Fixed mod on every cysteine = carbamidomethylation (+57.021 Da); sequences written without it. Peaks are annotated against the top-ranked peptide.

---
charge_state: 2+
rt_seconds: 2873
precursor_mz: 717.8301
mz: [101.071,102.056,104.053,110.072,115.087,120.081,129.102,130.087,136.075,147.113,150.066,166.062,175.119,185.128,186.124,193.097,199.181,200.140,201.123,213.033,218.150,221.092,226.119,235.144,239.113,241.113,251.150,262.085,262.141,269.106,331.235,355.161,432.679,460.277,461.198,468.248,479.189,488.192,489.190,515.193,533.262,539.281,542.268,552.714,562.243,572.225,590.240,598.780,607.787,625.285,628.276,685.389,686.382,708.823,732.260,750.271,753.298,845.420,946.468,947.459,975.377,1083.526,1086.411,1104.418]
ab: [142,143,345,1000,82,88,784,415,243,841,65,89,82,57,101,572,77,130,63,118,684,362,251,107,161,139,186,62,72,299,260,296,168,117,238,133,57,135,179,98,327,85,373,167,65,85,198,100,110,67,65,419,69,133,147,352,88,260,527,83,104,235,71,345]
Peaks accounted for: 147.113 y1 | 218.150 y2 | 331.235 y3 | 460.277 y4 | 685.389 y6 | 845.420 y7 | 946.468 y8 | 1083.526 y9 | 542.268 y9++ | 607.787 y10++ | 221.092 b2 | 489.190 b4 | 590.240 b5 | 750.271 b6 | 975.377 b8 | 488.192 b8++ | 1104.418 b9 | 552.714 b9++ | 129.102 y1-H2O | 130.087 y1-NH3 | 200.140 y2-H2O | 201.123 y2-NH3 | 533.262 y9-H2O++ | 598.780 y10-H2O++ | 572.225 b5-H2O | 732.260 b6-H2O | 479.189 b8-H2O++ | 1086.411 b9-H2O | 193.097 a2 | 461.198 a4 | 562.243 a5 | 708.823 p-H2O++ | 185.128 int LA | 226.119 int PQ | 239.113 int HT | 241.113 int MH-CO | 262.085 int TC | 269.106 int MH | 355.161 int PQE | 468.248 int PQEL | 515.193 int CPQE | 539.281 int PQELA | 101.071 immonium Q | 102.056 immonium E | 104.053 immonium M | 110.072 immonium H | 136.075 immonium Y
Best match: GYMHTCPQELAK
Confidence: confident
Other candidates: none in contention
Modifications: only the fixed ones
Molecular formula: C61H95N17O19S2
Precursor mass error: +1.7 ppm
Intensity explained: 88%
Bonds covered: 9 of 11
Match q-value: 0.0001
Protein's organism: Caenorhabditis elegans
Measured neutral mass: 1433.646 Da
Order not fixed by the main ion series: G1-Y2, P7-Q8

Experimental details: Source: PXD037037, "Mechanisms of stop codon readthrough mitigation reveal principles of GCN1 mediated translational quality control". The study's record names Caenorhabditis elegans and Homo sapiens. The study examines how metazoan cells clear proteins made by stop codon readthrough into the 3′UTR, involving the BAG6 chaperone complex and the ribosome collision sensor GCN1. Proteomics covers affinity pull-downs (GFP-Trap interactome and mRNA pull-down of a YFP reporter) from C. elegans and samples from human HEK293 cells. Enzyme used for proteolysis: trypsin. Measured on Q Exactive HF (HCD).